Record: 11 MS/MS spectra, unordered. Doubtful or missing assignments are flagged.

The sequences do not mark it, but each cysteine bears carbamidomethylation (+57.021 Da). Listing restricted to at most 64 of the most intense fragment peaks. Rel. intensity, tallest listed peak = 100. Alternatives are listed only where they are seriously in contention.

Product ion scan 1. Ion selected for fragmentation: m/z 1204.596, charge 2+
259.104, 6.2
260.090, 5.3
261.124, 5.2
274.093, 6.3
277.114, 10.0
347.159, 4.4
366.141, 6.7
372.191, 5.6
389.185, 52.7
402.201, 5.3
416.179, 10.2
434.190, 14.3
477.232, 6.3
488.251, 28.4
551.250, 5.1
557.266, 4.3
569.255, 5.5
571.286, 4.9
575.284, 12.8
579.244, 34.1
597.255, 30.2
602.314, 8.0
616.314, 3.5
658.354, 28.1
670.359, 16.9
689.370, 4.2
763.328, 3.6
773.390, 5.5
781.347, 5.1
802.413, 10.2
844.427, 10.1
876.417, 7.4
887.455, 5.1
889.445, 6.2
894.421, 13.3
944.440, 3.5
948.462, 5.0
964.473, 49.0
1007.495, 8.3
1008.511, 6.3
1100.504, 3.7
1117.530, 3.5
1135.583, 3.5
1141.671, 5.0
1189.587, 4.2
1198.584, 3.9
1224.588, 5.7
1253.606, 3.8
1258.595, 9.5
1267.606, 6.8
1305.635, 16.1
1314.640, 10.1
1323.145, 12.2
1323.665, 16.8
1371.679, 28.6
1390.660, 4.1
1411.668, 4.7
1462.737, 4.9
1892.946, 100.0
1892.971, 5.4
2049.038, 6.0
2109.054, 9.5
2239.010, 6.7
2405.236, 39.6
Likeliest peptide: SGNMLLEAQ[Deamidated]AATGYIIDPQANTK isolated at M+1
Estimated confidence: 20%
Alternatives: M[Oxidation]IQPLANQTHSQGHAVFNSRR, 15%; SGNMLLEAQAATGYIIDPQANTK isolated at M+2, 5%
Labelled peaks, taking the likeliest candidate: 658.354 -> y6, 773.390 -> y7, 259.104 -> b3, 616.314 -> b6

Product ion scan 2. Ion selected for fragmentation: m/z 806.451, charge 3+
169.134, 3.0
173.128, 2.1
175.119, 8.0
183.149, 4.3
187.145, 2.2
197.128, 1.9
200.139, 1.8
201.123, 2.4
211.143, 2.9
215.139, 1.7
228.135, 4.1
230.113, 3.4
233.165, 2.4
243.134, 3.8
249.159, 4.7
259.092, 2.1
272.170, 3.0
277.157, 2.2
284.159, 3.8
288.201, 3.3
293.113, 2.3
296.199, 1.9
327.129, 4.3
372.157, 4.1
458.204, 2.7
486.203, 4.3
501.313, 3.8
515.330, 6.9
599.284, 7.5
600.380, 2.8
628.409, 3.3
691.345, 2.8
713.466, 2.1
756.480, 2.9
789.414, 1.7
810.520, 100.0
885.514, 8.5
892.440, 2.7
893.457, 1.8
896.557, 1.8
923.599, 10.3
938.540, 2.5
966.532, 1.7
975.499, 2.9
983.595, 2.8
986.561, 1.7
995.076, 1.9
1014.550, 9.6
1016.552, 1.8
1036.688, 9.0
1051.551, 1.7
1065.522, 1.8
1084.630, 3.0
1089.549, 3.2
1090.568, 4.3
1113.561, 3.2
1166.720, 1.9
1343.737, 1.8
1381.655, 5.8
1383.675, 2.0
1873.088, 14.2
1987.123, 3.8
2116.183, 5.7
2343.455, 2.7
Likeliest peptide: no peptide assigned

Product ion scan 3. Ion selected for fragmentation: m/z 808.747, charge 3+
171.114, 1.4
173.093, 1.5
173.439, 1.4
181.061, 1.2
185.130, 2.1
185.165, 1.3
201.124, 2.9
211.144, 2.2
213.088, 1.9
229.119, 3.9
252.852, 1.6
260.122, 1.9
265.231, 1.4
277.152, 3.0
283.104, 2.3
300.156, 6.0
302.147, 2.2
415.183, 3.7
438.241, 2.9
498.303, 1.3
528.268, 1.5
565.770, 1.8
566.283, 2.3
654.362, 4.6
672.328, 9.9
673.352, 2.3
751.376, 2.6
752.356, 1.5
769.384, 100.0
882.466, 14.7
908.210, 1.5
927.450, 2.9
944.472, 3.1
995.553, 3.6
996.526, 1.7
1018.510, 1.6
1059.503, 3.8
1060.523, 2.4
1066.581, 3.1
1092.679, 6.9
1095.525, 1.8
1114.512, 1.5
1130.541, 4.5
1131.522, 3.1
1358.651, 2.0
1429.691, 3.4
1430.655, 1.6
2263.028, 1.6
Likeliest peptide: EGNASGTTLLDALDAILPPSRPTD
Estimated confidence: 90%
Alternatives: none in contention
Labelled peaks: 672.328 -> y6, 769.384 -> y7, 882.466 -> y8, 995.553 -> y9, 1066.581 -> y10, 944.472 -> b10, 1059.503 -> b11, 1130.541 -> b12, 1358.651 -> b14, 1429.691 -> b15, 751.376 -> y7-H2O, 752.356 -> y7-NH3, 283.104 -> b3-H2O, 927.450 -> b10-NH3, 185.130 -> AL internal, 201.124 -> LD-CO internal, 211.144 -> LP internal, 229.119 -> LD internal, 300.156 -> LDA internal, 415.183 -> DALD internal

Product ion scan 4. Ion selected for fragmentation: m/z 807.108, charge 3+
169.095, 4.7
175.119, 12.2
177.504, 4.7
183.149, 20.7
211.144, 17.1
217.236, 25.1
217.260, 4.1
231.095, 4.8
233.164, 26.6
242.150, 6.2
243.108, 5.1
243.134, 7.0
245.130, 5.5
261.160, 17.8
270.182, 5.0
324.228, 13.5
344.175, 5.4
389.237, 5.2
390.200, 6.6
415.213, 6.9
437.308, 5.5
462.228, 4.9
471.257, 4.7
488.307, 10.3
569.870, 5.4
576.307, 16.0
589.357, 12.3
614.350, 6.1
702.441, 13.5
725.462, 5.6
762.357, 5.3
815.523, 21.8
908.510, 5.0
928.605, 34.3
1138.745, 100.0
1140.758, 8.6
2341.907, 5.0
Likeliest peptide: FLESVEGNQNYPILLLTVLEK
Estimated confidence: 75%
Alternatives: none in contention
Labelled peaks: 389.237 -> y3, 488.307 -> y4, 589.357 -> y5, 702.441 -> y6, 815.523 -> y7, 928.605 -> y8, 1138.745 -> y10, 569.870 -> y10²⁺, 261.160 -> b2, 390.200 -> b3, 576.307 -> b5, 762.357 -> b7, 233.164 -> a2, 183.149 -> PI-CO internal, 211.144 -> PI internal, 243.108 -> NQ internal, 243.134 -> LE internal, 324.228 -> PIL internal

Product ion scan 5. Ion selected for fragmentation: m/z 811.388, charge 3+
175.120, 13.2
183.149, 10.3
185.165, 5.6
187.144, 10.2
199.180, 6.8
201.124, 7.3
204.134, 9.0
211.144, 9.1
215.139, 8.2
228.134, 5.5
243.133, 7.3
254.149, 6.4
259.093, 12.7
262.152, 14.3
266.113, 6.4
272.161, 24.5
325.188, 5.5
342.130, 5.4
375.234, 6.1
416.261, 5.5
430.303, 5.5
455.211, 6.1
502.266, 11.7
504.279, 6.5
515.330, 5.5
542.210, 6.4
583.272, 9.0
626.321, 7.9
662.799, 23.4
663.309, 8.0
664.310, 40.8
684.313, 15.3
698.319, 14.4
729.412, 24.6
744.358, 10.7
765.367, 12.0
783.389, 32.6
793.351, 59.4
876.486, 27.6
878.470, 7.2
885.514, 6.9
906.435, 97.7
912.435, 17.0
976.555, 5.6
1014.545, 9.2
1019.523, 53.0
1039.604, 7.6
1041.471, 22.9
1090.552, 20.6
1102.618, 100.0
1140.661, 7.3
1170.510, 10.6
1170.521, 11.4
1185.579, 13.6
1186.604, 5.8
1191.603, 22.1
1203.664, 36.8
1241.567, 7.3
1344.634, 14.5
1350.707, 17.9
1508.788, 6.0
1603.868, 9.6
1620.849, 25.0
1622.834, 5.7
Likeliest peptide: PLEDQTVEEEATAILECELSR
Estimated confidence: 99%
Alternatives: none in contention
Labelled peaks: 175.120 -> y1, 262.152 -> y2, 375.234 -> y3, 504.279 -> y4, 664.310 -> y5, 793.351 -> y6, 906.435 -> y7, 1019.523 -> y8, 1090.552 -> y9, 1191.603 -> y10, 211.144 -> b2, 455.211 -> b4, 583.272 -> b5, 684.313 -> b6, 783.389 -> b7, 912.435 -> b8, 1041.471 -> b9, 1170.521 -> b10, 1241.567 -> b11, 765.367 -> b7-H2O, 183.149 -> a2, 201.124 -> TV internal, 215.139 -> LE-CO internal, 243.133 -> LE internal, 259.093 -> EE internal

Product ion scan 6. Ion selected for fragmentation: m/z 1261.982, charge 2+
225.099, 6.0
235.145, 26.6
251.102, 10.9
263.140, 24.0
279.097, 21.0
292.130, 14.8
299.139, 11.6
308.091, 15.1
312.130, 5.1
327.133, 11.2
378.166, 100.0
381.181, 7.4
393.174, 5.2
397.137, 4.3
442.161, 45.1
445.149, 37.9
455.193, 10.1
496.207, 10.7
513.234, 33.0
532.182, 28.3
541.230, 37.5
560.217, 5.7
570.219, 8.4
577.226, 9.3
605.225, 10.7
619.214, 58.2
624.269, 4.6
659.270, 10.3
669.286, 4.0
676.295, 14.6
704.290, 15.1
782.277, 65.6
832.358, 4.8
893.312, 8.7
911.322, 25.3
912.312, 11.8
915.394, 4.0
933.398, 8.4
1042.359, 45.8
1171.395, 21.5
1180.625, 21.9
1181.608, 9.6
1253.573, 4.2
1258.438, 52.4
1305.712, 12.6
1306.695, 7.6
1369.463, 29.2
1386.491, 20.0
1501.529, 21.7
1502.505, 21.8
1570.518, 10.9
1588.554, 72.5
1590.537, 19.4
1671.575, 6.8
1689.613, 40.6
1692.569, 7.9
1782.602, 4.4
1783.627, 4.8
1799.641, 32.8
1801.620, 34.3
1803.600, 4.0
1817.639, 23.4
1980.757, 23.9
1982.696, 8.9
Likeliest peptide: VYDYYQTSDQSEMEYSSHCE isolated at M+2
Estimated confidence: 99%
Alternatives: none in contention
Labelled peaks: 308.091 -> y2, 445.149 -> y3, 532.182 -> y4, 619.214 -> y5, 782.277 -> y6, 911.322 -> y7, 1042.359 -> y8, 1171.395 -> y9, 1258.438 -> y10, 1386.491 -> y11, 1501.529 -> y12, 1588.554 -> y13, 1689.613 -> y14, 1817.639 -> y15, 263.140 -> b2, 378.166 -> b3, 541.230 -> b4, 704.290 -> b5, 832.358 -> b6, 933.398 -> b7, 893.312 -> y7-H2O, 1369.463 -> y11-NH3, 1671.575 -> y14-H2O, 1799.641 -> y15-H2O, 915.394 -> b7-H2O, 235.145 -> a2, 513.234 -> a4, 676.295 -> a5, 225.099 -> SH internal, 251.102 -> YS internal, 279.097 -> YD internal, 292.130 -> YQ internal, 299.139 -> YY-CO internal, 312.130 -> SSH internal, 327.133 -> YY internal, 393.174 -> YQT internal, 442.161 -> YDY internal, 455.193 -> YYQ internal, 570.219 -> DYYQ internal, 605.225 -> YDYY internal

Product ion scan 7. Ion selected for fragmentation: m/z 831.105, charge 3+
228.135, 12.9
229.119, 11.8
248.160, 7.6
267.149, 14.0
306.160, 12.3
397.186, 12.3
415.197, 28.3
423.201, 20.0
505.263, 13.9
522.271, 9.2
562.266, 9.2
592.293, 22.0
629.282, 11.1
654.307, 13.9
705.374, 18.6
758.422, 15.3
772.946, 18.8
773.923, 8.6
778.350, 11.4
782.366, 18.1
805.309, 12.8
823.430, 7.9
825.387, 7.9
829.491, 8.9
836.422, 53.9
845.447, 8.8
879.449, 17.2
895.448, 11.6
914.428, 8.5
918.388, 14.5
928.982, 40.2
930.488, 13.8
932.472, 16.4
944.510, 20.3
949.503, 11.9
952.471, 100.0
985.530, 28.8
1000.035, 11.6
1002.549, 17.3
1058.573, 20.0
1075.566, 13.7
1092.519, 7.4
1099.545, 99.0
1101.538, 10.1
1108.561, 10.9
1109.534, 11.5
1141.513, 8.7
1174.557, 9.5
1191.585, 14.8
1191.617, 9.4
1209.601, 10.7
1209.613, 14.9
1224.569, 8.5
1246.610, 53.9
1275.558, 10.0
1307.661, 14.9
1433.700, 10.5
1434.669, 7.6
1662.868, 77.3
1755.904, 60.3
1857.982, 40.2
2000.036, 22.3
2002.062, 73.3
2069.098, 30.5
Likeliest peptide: FFQVITPLGSQVMDATNPIREK
Estimated confidence: 55%
Alternatives: none in contention
Labelled peaks: 1755.904 -> y16, 928.982 -> y17²⁺, 985.530 -> y18²⁺, 2069.098 -> y19, 423.201 -> b3, 522.271 -> b4, 1108.561 -> b20²⁺, 267.149 -> a2

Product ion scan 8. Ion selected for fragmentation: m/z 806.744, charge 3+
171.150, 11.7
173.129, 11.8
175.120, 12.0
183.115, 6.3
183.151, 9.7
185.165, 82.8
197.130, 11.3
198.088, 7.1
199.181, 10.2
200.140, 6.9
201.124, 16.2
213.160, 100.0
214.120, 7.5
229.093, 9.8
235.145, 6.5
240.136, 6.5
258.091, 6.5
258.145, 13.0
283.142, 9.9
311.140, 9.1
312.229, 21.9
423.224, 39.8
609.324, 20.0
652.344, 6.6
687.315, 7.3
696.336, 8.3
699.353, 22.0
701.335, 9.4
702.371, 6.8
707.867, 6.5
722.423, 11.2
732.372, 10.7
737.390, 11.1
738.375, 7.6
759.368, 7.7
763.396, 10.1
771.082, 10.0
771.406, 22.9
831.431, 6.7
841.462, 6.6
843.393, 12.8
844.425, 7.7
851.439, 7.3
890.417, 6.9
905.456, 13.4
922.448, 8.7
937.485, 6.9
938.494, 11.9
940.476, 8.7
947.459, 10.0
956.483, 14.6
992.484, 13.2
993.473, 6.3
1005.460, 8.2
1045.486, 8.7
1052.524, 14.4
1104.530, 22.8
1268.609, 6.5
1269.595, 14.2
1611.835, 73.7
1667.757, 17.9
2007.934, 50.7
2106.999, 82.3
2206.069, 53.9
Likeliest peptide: VLVVNNLAFSASEDSLQSVFEK and a sodium ion in place of a proton (+21.982 Da), position not fixed by the fragments
Estimated confidence: 40%
Alternatives: none in contention
Labelled peaks: 423.224 -> y3, 609.324 -> y5, 737.390 -> y6, 1052.524 -> y9, 890.417 -> y16²⁺, 947.459 -> y17²⁺, 2007.934 -> y18, 2106.999 -> y19, 2206.069 -> y20, 213.160 -> b2, 312.229 -> b3, 258.145 -> y2-H2O, 1045.486 -> y19-NH3²⁺, 185.165 -> a2, 173.129 -> SL-CO internal, 183.115 -> SL-H2O internal, 201.124 -> SL internal, 214.120 -> VN internal, 229.093 -> NN internal

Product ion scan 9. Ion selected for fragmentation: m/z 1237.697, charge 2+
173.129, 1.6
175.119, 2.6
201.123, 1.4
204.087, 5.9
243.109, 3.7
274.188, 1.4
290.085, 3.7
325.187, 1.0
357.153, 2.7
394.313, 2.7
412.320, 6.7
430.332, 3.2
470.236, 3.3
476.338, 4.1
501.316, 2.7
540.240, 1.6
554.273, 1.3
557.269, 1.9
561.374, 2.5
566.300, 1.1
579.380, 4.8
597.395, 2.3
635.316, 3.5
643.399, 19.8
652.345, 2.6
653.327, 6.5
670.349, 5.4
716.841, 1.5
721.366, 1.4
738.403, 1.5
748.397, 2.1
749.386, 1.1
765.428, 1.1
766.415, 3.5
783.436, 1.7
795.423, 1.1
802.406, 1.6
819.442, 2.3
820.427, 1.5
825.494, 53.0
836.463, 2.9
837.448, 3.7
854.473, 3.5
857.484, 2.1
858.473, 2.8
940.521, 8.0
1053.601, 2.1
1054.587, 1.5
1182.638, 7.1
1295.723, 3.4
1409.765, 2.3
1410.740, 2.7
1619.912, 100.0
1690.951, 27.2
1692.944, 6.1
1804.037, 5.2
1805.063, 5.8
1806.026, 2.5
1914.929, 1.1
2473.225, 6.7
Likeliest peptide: unidentified

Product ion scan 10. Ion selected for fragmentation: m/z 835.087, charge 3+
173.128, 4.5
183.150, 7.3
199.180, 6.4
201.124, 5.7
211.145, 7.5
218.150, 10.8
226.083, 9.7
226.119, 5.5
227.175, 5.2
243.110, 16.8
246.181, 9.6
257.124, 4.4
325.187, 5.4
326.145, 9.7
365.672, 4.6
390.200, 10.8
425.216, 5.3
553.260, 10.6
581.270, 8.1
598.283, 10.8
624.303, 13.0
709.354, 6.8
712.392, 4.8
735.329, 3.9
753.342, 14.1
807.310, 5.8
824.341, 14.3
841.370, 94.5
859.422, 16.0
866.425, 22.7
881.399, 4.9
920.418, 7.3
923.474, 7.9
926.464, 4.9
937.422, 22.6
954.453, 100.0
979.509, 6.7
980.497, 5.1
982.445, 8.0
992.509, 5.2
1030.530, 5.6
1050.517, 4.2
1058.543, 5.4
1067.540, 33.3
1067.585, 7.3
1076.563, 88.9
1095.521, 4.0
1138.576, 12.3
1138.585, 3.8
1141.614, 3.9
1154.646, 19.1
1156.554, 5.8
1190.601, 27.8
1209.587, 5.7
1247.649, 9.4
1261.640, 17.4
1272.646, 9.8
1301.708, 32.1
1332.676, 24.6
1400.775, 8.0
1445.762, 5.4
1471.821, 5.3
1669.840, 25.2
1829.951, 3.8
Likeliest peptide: NQTVTETQEAVFSLELTHLDVK isolated at M+1
Estimated confidence: 45%
Alternatives: NQTVTETQ[Deamidated]EAVFSLELTHLDVK, 40%
The extra dalton could be deamidation or an isotope peak.
Labelled peaks, taking the likeliest candidate: 246.181 -> y2, 712.392 -> y6, 1154.646 -> y10, 1301.708 -> y11, 1400.775 -> y12, 1471.821 -> y13, 1829.951 -> y16, 1030.530 -> y18²⁺, 243.110 -> b2, 226.083 -> b2-NH3, 326.145 -> b3-H2O, 425.216 -> b4-H2O

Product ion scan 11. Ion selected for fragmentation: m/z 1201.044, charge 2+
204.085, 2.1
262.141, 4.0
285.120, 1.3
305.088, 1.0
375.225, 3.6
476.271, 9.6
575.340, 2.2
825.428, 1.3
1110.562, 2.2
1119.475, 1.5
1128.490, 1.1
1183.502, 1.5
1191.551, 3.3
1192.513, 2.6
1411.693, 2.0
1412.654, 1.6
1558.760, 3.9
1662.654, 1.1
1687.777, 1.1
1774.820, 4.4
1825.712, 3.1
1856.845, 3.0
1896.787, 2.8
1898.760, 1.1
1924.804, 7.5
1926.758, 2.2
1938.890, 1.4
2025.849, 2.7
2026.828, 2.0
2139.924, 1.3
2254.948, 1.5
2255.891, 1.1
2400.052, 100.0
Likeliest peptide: GSCASYSEFSVDRESYVTLDK isolated at M+1
Estimated confidence: 99%
Alternatives: none in contention
Labelled peaks: 262.141 -> y2, 375.225 -> y3, 476.271 -> y4, 575.340 -> y5, 825.428 -> y7, 1110.562 -> y9, 1411.693 -> y12, 1558.760 -> y13, 1687.777 -> y14, 1774.820 -> y15, 1128.490 -> y19²⁺, 305.088 -> b3, 1662.654 -> b15, 1825.712 -> b16, 1924.804 -> b17, 2025.849 -> b18, 1119.475 -> y19-H2O²⁺, 1896.787 -> a17, 1191.551 -> precursor-H2O²⁺, 2400.052 -> precursor

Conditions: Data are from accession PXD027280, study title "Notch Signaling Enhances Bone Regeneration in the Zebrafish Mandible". The sample under study is from Danio rerio. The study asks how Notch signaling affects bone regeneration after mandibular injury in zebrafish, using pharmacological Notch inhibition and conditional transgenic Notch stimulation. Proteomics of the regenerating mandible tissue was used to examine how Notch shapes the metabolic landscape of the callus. Digested with trypsin. Instrument for these spectra: Q Exactive HF. Where isotope peaks gave a fragment's charge, it was converted to its singly charged m/z.